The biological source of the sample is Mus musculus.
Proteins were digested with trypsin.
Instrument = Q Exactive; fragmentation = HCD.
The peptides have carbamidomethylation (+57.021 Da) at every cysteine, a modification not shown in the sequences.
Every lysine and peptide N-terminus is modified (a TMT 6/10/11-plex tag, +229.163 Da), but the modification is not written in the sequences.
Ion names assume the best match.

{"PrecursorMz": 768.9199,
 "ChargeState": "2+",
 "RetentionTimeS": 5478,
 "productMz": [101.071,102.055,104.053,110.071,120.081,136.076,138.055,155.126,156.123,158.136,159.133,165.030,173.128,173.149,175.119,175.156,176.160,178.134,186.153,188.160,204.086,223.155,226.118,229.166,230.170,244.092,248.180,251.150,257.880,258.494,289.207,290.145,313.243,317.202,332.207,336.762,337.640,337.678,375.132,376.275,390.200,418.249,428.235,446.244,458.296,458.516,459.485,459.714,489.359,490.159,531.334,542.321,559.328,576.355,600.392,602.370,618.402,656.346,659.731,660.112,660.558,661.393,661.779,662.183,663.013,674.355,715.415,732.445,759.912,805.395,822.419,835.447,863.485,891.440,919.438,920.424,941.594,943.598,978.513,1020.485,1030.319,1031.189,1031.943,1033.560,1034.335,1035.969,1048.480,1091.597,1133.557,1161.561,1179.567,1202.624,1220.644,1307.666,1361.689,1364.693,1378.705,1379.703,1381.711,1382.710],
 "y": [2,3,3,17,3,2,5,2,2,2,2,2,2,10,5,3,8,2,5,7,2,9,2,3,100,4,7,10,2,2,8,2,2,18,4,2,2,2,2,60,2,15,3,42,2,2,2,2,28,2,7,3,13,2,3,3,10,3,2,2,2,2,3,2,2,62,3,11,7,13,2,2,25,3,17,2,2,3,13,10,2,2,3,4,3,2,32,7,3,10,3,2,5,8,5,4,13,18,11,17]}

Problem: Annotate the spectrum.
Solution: 376.275 (y1 +K), 489.359 (y2 +I), 618.402 (y3 +E), 732.445 (y4 +N), 863.485 (y5 +M), 978.513 (y6 +D), 1091.597 (y7 +I), 1220.644 (y8 +E), 317.202 (b1 +S), 446.244 (b2 +E), 559.328 (b3 +I), 674.355 (b4 +D), 805.395 (b5 +M), 919.438 (b6 +N), 1048.480 (b7 +E), 1161.561 (b8 +I), 600.392 (y3-H2O), 715.415 (y4-NH3), 1202.624 (y8-H2O), 428.235 (b2-H2O), 656.346 (b4-H2O), 289.207 (a1), 418.249 (a2), 531.334 (a3), 891.440 (a6), 1020.485 (a7), 759.912 (precursor-H2O++), 244.092 (internal NE), 375.132 (internal MNE), 490.159 (internal DMNE), 102.055 (immonium E), 104.053 (immonium M), 230.170 (cleaved tag)

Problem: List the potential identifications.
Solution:
1. SEIDMNEIK [very strong]

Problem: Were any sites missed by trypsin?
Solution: No, none.

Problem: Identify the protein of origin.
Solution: Annexin A1 (Anxa1, P10107), residues 304 to 312.

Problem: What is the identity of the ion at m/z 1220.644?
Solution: Identity of m/z 1220.644: y8 - the last 8 residues (EIDMNEIK), charge 1+.